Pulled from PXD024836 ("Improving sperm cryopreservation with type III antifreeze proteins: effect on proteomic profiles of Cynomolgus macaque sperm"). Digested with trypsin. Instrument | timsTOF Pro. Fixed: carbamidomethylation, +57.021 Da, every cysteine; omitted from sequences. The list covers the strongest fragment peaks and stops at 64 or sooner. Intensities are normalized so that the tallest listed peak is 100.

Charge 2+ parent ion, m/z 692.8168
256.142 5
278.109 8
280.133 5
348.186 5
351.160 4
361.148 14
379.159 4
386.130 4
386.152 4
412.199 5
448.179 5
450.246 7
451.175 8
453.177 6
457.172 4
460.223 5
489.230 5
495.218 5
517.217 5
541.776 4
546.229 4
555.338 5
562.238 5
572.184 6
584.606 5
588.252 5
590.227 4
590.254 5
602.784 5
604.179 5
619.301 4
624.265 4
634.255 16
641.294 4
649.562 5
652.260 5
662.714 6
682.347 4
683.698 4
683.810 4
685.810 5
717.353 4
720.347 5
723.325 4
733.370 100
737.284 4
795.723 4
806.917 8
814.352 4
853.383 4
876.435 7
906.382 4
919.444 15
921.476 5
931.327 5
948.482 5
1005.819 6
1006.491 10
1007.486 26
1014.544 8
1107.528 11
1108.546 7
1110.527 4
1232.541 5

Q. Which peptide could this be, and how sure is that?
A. YNTSWPWQFR
Conf.: 99%

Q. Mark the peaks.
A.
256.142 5 ?
278.109 8 b2
280.133 5 ?
348.186 5 ?
351.160 4 a3
361.148 14 b3-H2O
379.159 4 b3
386.130 4 ?
386.152 4 ?
412.199 5 ?
448.179 5 b4-H2O
450.246 7 y3
451.175 8 ?
453.177 6 ?
457.172 4 ?
460.223 5 y6²⁺
489.230 5 ?
495.218 5 ?
517.217 5 ?
541.776 4 ?
546.229 4 ?
555.338 5 ?
562.238 5 ?
572.184 6 ?
584.606 5 ?
588.252 5 ?
590.227 4 ?
590.254 5 ?
602.784 5 y9-NH3²⁺
604.179 5 ?
619.301 4 y4-NH3
624.265 4 ?
634.255 16 b5-H2O
641.294 4 ?
649.562 5 ?
652.260 5 b5
662.714 6 ?
682.347 4 ?
683.698 4 ?
683.810 4 p-H2O²⁺
685.810 5 ?
717.353 4 ?
720.347 5 ?
723.325 4 ?
733.370 100 y5
737.284 4 ?
795.723 4 ?
806.917 8 ?
814.352 4 ?
853.383 4 ?
876.435 7 ?
906.382 4 ?
919.444 15 y6
921.476 5 ?
931.327 5 ?
948.482 5 ?
1005.819 6 ?
1006.491 10 y7
1007.486 26 ?
1014.544 8 ?
1107.528 11 y8
1108.546 7 ?
1110.527 4 ?
1232.541 5 ?

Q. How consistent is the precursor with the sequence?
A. Computed m/z 692.8253, giving -12.2 ppm error.

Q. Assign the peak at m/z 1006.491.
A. The signal at m/z 1006.491 is annotated y7: the last 7 residues (SWPWQFR), charge 1+.

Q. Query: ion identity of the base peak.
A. Ion: y5. m/z: 733.370. Corresponds to the last 5 residues (PWQFR), charge 1+.

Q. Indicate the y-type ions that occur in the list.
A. y3, y5, y6, y7 and y8.